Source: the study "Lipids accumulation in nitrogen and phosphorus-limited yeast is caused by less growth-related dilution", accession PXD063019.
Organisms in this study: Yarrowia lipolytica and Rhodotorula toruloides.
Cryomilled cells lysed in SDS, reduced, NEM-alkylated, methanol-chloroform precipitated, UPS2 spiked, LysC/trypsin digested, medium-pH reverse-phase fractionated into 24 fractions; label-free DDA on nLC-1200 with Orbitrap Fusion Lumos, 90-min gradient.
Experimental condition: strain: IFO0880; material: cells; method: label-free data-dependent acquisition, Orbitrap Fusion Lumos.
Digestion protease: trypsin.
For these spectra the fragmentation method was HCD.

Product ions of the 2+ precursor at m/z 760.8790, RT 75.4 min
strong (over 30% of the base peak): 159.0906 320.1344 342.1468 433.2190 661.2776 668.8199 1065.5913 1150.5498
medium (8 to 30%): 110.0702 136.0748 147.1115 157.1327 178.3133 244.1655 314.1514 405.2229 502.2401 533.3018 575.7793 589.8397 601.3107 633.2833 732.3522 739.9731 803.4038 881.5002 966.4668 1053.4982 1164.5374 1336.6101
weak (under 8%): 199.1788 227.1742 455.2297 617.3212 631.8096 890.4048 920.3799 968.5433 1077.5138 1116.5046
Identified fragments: y1 at 147.1115, y5 at 617.3212, y6 at 803.4038, y7 at 966.4668, y8 at 1053.4982, y9 at 1150.5498, y9++ at 575.7793, y10++ at 668.8199, a2 at 157.1327, imm. Y at 136.0748, imm. W at 159.0906
Leading candidate: AIWPSYWNLENK 50%; else AIWPSYWNIENK 50%
The sequence fits with Ile and with Leu.
Measured neutral mass: 1519.743 Da